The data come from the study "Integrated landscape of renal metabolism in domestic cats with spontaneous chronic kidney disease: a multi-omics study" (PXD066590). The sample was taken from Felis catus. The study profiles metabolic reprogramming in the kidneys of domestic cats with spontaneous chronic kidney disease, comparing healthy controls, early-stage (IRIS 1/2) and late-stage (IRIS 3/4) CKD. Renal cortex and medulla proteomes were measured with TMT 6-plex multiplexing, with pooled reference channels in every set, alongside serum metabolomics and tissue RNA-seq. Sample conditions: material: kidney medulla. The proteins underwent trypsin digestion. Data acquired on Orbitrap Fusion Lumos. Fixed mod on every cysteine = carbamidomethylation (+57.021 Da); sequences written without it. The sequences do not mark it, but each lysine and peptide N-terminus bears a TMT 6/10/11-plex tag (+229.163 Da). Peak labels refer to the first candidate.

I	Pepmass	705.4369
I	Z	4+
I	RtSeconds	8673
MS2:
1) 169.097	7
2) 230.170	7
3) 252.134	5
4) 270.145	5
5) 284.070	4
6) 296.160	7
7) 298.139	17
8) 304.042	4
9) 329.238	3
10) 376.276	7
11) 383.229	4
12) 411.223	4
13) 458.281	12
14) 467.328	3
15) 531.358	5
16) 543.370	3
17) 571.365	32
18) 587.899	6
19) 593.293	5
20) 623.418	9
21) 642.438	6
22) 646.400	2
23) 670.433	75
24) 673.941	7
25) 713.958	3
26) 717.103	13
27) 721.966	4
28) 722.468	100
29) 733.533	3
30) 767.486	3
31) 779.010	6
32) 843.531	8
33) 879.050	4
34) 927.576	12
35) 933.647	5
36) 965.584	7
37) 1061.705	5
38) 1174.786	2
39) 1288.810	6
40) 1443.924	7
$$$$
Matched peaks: 169.097: internal PA; 230.170: whole tag; 252.134: internal TPA-H2O; 270.145: internal TPA; 296.160: internal PPT; 298.139: internal PAE; 329.238: b1; 376.276: y1; 383.229: internal IPTA; 411.223: internal PAEI; 458.281: b2; 467.328: y4^2; 531.358: y5^2; 543.370: a3; 571.365: b3; 587.899: y6^2; 593.293: internal PPTPAE; 623.418: y7^2; 642.438: a4; 670.433: b4; 673.941: y8^2; 713.958: y9-NH3^2; 717.103: y16^3; 722.468: y9^2; 733.533: y2; 767.486: b5; 779.010: y10^2; 843.531: y11^2; 879.050: y12^2; 927.576: y13^2; 933.647: y4; 965.584: b7; 1061.705: y5; 1174.786: y6; 1443.924: y9
Possible identities:
* VELVPPTPAEIPTAIQSLKK (confidence 0.99)
Mods: only the fixed ones
Mass error: -0.1 ppm
Matched intensity: 95%
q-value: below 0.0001
Protein match: ATP synthase subunit g, mitochondrial (ATP5MG, A0ABI8A946)
Stretches of unproven order: P6-T7, S17-L18